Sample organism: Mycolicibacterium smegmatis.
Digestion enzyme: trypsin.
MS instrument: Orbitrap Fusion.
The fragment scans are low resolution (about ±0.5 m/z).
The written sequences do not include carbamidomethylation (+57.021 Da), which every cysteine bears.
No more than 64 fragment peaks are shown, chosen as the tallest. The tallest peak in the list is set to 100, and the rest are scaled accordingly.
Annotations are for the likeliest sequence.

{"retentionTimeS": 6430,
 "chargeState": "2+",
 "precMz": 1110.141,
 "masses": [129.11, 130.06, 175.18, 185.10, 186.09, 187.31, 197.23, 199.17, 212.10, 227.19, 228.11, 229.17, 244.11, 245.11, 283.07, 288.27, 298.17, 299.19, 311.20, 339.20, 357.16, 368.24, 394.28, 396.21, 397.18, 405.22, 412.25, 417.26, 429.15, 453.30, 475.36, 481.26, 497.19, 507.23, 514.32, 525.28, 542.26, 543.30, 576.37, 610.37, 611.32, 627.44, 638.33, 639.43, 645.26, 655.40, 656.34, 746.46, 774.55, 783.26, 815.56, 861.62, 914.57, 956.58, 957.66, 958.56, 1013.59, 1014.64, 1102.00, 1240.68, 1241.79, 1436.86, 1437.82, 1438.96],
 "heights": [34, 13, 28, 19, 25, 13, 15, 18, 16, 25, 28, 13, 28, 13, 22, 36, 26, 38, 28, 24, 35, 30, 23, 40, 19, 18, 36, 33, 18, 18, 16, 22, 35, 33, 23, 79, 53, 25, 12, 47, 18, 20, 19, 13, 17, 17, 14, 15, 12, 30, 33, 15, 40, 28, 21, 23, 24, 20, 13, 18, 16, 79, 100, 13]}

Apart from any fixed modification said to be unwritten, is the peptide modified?
No reportable modification.

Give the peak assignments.
175.18 (y1+ +R), 288.27 (y2+ +L), 417.26 (y3+ +E), 645.26 (y5+ +ID), 815.56 (y7+ +GL), 914.57 (y8+ +V), 1013.59 (y9+ +V), 1240.68 (y11+ +NL), 1436.86 (y13+ +PV), 186.09 (b3+ +GGA), 299.19 (b4+ +L), 542.26 (b6+ +NE), 655.40 (b7+ +I), 396.21 (b5-NH3+), 525.28 (b6-NH3+), 638.33 (b7-NH3+), 514.32 (a6+ or y4-H2O+), 627.44 (a7+ or y5-H2O+), 783.26 (y14++ or b8+), 543.30 (b6+ isotope), 1241.79 (y11+ isotope)

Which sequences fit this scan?
GGALNEIKPVNLVVGLIDELR
Probability correct: 99%
Could also be: none